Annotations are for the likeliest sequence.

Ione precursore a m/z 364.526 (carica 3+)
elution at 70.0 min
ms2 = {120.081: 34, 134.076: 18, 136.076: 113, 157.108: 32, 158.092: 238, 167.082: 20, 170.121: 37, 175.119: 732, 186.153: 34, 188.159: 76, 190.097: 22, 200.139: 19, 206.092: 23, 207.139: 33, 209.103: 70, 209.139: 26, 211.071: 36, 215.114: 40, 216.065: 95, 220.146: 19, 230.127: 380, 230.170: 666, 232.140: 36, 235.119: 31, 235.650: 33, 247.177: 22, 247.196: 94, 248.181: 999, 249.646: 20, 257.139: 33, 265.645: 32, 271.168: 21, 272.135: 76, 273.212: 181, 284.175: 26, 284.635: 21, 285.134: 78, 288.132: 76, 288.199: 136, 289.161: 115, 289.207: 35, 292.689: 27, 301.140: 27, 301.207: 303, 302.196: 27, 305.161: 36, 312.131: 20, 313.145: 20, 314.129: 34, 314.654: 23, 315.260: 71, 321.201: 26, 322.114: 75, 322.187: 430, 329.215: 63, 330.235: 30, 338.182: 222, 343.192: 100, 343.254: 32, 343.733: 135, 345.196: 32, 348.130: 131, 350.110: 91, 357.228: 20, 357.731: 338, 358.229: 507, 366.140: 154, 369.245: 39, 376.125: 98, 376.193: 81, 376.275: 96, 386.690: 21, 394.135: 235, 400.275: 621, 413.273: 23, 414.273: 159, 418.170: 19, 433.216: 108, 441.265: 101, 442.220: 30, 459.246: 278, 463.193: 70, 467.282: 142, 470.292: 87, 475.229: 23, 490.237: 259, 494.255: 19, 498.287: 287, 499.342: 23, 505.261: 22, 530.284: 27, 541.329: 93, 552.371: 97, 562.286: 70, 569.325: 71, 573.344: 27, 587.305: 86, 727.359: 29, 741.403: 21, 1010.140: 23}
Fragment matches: 175.119 [y1+], 230.170 [whole tag], 358.229 [b2+], 322.187 [y2+], 230.127 [y3++], 301.207 [b1+], 498.287 [b4-CH4SO+], 459.246 [y3+], 158.092 [y1-NH3+], 273.212 [a1+], 441.265 [b3-CH4SO+], 343.192 [p-CH4SO+++], 587.305 [y5+], 569.325 [b5-CH4SO+], 562.286 [b4+], 305.161 [y2-NH3+], 120.081 [Imm-F], 157.108 [y1-H2O+], 265.645 [y4++], 330.235 [a2+], 442.220 [y3-NH3+], 727.359 [y7-CH4SO+], 530.284 [y4+], 505.261 [b3+]
Candidate peptides:
1. [TMT6plex]-AGM[Oxidation]GAHFR: very high, 99%
Mods: a TMT 6/10/11-plex tag on the N-terminus and oxidation on M3
Elemental formula: C44[13C]4H75N14[15N]O12S
Calculated monoisotopic mass: 1090.5545 Da
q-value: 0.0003
From protein: rRNA methyltransferase 3, mitochondrial (MRM3, Q9HC36)
Residues: 255-262
Protein's organism: Homo sapiens
Stretches of unproven order: none

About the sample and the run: The sample was obtained from Homo sapiens. Recorded for this sample: material: lung tissue; clinical group: never-smoker lung adenocarcinoma without EGFR or ALK alteration; extract: tryptic peptides, high-pH reversed-phase fraction, global proteome; fraction: 8. For digestion, trypsin was used. Peptides were fragmented with HCD and the spectra were recorded on Q Exactive.